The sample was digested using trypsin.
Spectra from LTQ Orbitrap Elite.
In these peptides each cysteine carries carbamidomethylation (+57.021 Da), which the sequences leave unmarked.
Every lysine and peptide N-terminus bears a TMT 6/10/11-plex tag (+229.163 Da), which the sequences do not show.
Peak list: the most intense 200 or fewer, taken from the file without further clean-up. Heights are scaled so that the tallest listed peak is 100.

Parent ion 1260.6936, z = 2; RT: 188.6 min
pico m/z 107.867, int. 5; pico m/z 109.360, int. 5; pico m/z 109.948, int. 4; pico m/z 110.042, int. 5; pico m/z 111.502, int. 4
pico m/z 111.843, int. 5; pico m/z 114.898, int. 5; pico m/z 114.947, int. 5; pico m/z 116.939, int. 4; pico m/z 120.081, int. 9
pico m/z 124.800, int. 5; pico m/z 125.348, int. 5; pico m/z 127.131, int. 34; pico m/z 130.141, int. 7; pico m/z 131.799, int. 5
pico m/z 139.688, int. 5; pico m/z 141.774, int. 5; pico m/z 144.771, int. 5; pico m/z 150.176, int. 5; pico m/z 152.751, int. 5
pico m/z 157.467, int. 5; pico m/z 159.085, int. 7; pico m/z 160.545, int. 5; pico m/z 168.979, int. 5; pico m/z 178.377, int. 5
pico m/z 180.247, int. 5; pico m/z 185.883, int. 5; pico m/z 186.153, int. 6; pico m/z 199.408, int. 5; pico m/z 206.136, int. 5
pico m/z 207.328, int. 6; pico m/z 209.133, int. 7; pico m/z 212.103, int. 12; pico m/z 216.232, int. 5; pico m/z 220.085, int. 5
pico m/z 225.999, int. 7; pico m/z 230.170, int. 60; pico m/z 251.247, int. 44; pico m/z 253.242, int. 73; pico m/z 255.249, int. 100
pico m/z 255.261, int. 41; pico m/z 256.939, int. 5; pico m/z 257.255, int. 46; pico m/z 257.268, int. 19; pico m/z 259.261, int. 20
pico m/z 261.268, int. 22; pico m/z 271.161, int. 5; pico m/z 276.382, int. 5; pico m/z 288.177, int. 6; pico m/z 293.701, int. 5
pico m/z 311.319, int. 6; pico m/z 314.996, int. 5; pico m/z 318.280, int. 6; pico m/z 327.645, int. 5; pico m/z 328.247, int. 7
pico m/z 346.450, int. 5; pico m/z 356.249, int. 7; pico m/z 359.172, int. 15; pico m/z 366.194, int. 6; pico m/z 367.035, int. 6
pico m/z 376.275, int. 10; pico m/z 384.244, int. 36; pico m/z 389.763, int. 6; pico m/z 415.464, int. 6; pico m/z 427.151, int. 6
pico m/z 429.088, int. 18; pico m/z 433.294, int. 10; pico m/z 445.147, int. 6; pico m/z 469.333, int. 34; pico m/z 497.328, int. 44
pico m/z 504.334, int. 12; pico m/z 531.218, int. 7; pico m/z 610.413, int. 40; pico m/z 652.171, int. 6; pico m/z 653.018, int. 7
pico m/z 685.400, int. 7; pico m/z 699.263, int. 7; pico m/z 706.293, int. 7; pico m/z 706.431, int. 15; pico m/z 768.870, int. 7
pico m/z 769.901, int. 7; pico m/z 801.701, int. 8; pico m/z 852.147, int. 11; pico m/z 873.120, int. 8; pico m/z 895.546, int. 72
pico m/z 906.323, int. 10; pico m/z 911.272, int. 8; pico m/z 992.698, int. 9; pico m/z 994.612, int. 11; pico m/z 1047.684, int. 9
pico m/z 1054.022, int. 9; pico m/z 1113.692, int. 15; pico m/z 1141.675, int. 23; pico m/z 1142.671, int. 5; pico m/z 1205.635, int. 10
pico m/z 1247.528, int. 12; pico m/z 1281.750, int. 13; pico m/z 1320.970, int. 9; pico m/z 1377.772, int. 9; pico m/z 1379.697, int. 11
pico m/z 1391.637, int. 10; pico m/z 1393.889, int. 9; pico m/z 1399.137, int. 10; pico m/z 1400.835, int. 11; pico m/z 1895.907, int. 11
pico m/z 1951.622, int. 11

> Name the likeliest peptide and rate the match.
PGILLGDVFPNFEADTTAGK
ID confidence: 0.99

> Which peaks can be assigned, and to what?
120.081 (immonium F), 127.131 (reporter ion), 130.141 (reporter ion), 230.170 (intact tag), 356.249 (a2), 359.172 (internal FPN), 376.275 (y1), 384.244 (b2), 433.294 (y2), 469.333 (a3), 497.328 (b3), 504.334 (y3), 610.413 (b4), 706.431 (y5), 895.546 (b7), 994.612 (b8), 1113.692 (a9), 1141.675 (b9), 1142.671 (b9 iso1), 1379.697 (y11)

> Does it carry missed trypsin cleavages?
Count: 0.

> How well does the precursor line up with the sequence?
That is an error of +1.9 ppm, since the calculated m/z is 1260.6911.

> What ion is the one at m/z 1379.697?
The ion observed at m/z 1379.697 is y11. It represents the last 11 residues (PNFEADTTAGK), charge 1+.

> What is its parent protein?
Peroxiredoxin-6 (A0A3Q2E494), residues 2 to 21.